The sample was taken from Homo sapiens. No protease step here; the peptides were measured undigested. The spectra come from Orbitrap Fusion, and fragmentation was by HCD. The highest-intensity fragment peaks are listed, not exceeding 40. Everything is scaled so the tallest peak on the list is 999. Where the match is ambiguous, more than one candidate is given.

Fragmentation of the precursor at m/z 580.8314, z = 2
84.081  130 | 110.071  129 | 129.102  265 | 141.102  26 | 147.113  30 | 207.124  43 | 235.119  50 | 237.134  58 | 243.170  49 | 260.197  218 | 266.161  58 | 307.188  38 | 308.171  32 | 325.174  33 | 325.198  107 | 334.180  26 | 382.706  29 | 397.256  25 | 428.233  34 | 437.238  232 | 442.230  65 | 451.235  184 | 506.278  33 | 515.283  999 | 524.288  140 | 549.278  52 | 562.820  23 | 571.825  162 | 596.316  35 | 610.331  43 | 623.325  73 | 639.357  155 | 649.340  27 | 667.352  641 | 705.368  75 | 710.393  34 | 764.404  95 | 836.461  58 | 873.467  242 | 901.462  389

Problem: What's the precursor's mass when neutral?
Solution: Mass (neutral) 1159.648 Da, computed as (m/z − 1.00728) × 2.

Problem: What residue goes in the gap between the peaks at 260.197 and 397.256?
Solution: The interval measures 137.059 and matches histidine (H), residue mass 137.059.

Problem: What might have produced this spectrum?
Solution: APRPSTGPHKL 99%

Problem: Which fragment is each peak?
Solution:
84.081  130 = imm(K-NH3) | 110.071  129 = imm(H) | 129.102  265 = unassigned | 141.102  26 = a2+ | 147.113  30 = unassigned | 207.124  43 = internal PH-CO | 235.119  50 = internal PH | 237.134  58 = unassigned | 243.170  49 = y2-NH3+ | 260.197  218 = y2+ | 266.161  58 = internal HK | 307.188  38 = b3-H2O+ | 308.171  32 = b3-NH3+ | 325.174  33 = b7-H2O++ | 325.198  107 = b3+ | 334.180  26 = b7++ | 382.706  29 = b8++ | 397.256  25 = y3+ | 428.233  34 = unassigned | 437.238  232 = unassigned | 442.230  65 = b9-H2O++ | 451.235  184 = b9++ | 506.278  33 = b10-H2O++ | 515.283  999 = b10++ | 524.288  140 = unassigned | 549.278  52 = unassigned | 562.820  23 = unassigned | 571.825  162 = p-H2O++ | 596.316  35 = internal PRPSTG | 610.331  43 = b6+ | 623.325  73 = unassigned | 639.357  155 = a7+ | 649.340  27 = b7-H2O+ | 667.352  641 = b7+ | 705.368  75 = unassigned | 710.393  34 = unassigned | 764.404  95 = b8+ | 836.461  58 = y8+ | 873.467  242 = a9+ | 901.462  389 = b9+

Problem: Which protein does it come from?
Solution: Small ribosomal subunit protein eS4, X isoform (RPS4X, P62701), residues 28 to 38 (shared; other genes: 2).

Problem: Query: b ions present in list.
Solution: b3, b6, b7, b8, b9 and b10.

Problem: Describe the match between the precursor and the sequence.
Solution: With a calculated m/z of 580.8304, the error comes to +1.8 ppm.

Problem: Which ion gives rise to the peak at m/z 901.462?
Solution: The ion b9+ gives the peak at m/z 901.462; it corresponds to the first 9 residues (APRPSTGPH), charge 1+.